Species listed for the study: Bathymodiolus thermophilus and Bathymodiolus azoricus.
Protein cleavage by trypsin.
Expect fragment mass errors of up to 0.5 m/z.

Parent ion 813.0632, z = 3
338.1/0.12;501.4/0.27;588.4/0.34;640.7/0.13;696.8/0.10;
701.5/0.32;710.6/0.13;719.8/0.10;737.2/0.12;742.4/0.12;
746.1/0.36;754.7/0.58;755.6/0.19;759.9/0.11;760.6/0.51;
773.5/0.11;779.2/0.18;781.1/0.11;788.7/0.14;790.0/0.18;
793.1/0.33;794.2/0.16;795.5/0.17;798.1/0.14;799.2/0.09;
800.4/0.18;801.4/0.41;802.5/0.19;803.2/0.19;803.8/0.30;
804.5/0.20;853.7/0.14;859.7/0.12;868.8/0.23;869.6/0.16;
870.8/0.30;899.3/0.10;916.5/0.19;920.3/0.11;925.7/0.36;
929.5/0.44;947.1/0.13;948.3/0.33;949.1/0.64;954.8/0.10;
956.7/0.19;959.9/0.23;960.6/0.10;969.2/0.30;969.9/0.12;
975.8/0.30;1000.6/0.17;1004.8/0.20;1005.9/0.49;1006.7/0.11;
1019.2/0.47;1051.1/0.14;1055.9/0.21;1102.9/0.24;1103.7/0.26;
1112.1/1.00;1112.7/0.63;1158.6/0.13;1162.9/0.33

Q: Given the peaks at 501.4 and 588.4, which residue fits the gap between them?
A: A difference of 87.0 is observed; it matches serine (S), residue mass 87.0.

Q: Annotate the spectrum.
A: {"y2 +YR": 338.1, "y3 +Y": 501.4, "y4 +S": 588.4, "y5 +L": 701.5, "y7 +LD": 929.5, "y8 +A": 1000.6, "y10 +GT": 1158.6, "y13(2+) +HSY": 773.5, "y16(2+) +FSL": 947.1, "y17(2+) +G": 975.8, "y18(2+) +S": 1019.2, "y20(2+) +GE": 1112.1, "y21(2+) +T": 1162.9, "b12(2+)": 640.7, "b14(2+) +GT": 719.8, "b15(2+) +A": 754.7, "b18(2+) +LDL": 925.7, "b19(2+) +S": 969.2, "b14-H2O(2+)": 710.6, "b15-H2O(2+)": 746.1}

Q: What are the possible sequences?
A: ITGESGFSLHSYGTALDLSYYR
Certainty: 99%

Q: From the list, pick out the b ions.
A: b12, b14, b15, b18 and b19.

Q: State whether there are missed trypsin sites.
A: There are none.